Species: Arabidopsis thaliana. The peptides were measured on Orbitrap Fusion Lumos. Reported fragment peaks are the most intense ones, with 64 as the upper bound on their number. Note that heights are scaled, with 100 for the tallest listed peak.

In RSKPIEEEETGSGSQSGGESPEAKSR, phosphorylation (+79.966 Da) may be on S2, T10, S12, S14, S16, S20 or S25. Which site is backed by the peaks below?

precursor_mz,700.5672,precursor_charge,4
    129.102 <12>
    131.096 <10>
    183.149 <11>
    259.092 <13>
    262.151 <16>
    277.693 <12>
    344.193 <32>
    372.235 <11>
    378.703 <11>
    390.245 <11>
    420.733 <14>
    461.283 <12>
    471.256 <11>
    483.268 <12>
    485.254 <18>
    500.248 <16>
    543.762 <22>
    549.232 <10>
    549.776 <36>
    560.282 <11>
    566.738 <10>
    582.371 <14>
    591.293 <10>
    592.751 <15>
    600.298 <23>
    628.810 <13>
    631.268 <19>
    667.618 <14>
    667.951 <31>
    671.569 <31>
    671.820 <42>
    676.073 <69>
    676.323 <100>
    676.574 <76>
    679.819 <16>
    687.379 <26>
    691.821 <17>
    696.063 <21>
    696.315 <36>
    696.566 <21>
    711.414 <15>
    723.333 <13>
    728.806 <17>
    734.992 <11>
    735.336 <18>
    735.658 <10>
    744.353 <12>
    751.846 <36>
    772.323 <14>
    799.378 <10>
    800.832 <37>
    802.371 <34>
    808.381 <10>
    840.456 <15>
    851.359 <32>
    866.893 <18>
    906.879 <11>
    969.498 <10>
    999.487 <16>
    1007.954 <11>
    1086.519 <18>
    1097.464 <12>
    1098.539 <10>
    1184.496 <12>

Modified at S20: RSKPIEEEETGSGSQSGGES[Phospho]PEAKSR. The ions y10^2 at 549.232 and y10 at 1097.464 fit S20 and not S16. The ions y2 at 262.151, y6^2 at 344.193 and y6 at 687.379 fit S20 and not S25. Agreement with y11^2 at 592.751, y10 at 1097.464 and y11 at 1184.496 is found for S20 but not for S14.

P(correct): 0.99
Explained peaks: 262.151 [y2 +SR], 390.245 [y3 +K], 461.283 [y4 +A], 687.379 [y6 +PE], 344.193 [y6^2], 1097.464 [y10], 549.232 [y10^2], 1184.496 [y11 +S], 592.751 [y11^2], 728.806 [y14^2 +GSQ], 772.323 [y15^2 +S], 800.832 [y16^2 +G], 851.359 [y17^2 +T], 372.235 [b3 +RSK], 582.371 [b5 +PI], 711.414 [b6 +E], 840.456 [b7 +E], 420.733 [b7^2], 969.498 [b8 +E], 485.254 [b8^2], 1098.539 [b9 +E], 549.776 [b9^2], 600.298 [b10^2 +T], 628.810 [b11^2 +G], 744.353 [b14^2 +SGS], 808.381 [b15^2 +Q], 378.703 [y7-98^2], 999.487 [y10-98], 500.248 [y10-98^2], 1086.519 [y11-98], 543.762 [y11-98^2], 679.819 [y14-98^2], 723.333 [y15-98^2], 751.846 [y16-98^2], 802.371 [y17-98^2], 866.893 [y18-98^2], 906.879 [y18-18^2], 591.293 [b10-18^2], 799.378 [b15-18^2], 1007.954 [b20-98^2], 676.073 [parent-98^4], 696.063 [parent-18^4], 696.315 [parent-17^4], 259.092 [int. EE], 676.323 [parent-98^4 isotope], 676.574 [parent-98^4 2nd isotope], 696.566 [parent-17^4 isotope]